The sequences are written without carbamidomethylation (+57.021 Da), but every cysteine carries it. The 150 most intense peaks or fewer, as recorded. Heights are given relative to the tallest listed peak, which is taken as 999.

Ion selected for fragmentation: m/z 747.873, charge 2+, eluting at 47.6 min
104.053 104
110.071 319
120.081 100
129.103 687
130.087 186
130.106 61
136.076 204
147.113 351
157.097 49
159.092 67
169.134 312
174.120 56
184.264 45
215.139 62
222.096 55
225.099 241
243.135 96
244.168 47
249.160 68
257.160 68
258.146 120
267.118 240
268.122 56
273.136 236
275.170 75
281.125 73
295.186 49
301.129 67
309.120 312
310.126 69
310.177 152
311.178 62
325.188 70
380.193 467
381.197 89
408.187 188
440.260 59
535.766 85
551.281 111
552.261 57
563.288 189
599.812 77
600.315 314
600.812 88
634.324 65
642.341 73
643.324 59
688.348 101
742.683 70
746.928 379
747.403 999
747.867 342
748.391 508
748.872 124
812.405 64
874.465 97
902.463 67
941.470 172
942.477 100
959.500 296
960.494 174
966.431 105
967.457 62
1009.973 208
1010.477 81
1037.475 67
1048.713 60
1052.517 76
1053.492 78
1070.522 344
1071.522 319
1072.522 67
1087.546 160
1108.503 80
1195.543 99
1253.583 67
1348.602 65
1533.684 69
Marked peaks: 147.113 = y1; 275.170 = y2; 551.281 = y4; 688.348 = y5; 902.463 = y7; 959.500 = y8; 1087.546 = y9; 642.341 = y11++; 309.120 = b4; 408.187 = b5; 1348.602 = b13; 129.103 = y1-H2O; 130.087 = y1-NH3; 257.160 = y2-H2O; 258.146 = y2-NH3; 941.470 = y8-H2O; 1070.522 = y9-NH3; 535.766 = y9-NH3++; 281.125 = a4; 380.193 = a5; 747.867 = prec++; 325.188 = internal-PVQ; 110.071 = imm H; 120.081 = imm F; 130.106 = y1-H2O 13C; 310.126 = b4 13C; 381.197 = a5 13C; 942.477 = y8-H2O 13C; 1071.522 = y9-NH3 13C; 1072.522 = y9-NH3 13C2
Peptide: GD[-18.0106]GPVQGTIHFEQK - good, 85%
Modified residues: dehydration on D2
Calculated monoisotopic mass: 1493.7263 Da
Measured neutral mass: 1493.731 Da
Residues whose order the peaks leave open: G1-G3, T8-I9, F11-E12

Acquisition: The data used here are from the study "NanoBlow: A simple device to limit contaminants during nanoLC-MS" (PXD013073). organism=Mus musculus. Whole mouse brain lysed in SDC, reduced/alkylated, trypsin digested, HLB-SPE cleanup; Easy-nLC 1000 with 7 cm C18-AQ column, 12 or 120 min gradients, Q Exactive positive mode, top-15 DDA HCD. Recorded for this sample: material: brain tryptic digest; dose: 100 ng peptide injected. Proteins were subjected to digestion with trypsin. Instrument: Q Exactive, HCD.